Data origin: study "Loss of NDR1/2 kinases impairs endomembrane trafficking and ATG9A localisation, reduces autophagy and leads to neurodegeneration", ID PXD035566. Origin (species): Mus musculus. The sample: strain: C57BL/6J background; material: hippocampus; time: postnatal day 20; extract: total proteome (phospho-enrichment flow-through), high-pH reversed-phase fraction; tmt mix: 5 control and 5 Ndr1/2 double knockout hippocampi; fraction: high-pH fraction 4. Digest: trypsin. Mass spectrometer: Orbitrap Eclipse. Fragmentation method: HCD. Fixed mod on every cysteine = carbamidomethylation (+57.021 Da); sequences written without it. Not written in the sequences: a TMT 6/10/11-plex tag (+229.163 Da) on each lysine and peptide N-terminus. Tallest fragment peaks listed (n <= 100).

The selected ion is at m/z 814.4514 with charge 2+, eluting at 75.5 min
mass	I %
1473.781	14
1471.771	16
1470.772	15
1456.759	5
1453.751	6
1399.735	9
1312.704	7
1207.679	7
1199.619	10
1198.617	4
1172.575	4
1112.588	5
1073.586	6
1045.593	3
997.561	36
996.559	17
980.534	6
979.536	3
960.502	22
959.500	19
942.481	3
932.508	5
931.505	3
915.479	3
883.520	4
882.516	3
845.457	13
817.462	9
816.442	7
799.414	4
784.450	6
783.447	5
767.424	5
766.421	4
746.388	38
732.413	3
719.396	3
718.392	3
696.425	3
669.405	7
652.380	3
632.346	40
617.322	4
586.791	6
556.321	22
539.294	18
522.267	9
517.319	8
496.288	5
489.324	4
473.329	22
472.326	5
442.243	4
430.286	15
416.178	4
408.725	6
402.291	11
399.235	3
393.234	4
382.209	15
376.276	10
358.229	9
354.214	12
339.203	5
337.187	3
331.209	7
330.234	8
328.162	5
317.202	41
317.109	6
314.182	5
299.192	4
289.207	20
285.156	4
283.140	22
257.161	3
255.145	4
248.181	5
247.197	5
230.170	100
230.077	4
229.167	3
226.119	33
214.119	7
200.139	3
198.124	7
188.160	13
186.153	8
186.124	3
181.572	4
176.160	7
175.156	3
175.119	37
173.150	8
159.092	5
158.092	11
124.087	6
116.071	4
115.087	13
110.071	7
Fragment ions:
ion	m/z
y1-NH3	158.092
y1	175.119
whole tag	230.170
y2-NH3	257.161
internal PQG	283.140
internal QGV	285.156
a1	289.207
y3-NH3	314.182
internal SDN	317.109
b1	317.202
internal NVN	328.162
y3	331.209
internal LPQ	339.203
internal PQGV	382.209
a2	402.291
internal SDNV	416.178
b2	430.286
y4-NH3	442.243
a3	489.324
b3	517.319
y5-NH3	539.294
y5	556.321
b4	632.346
y6-NH3	652.380
y6	669.405
a5	718.392
b5	746.388
y7-NH3	766.421
y7	783.447
a6	817.462
b6	845.457
y8	882.516
a7	931.505
b7-NH3	942.481
b7	959.500
b7 M+1	960.502
y9-NH3	979.536
y9	996.559
y11	1198.617
Match: SLSDNVNLPQGVR [firm]
Modified residues: only the fixed ones
Chemical formula: C66[13C]4H119N20[15N]O23
Calculated mass: 1626.8892 Da
Bond coverage: 10 of 12
Protein's organism: Mus musculus
Precursor neutral mass: 1626.888 Da
Order taken from the database: P9-Q10, G11-V12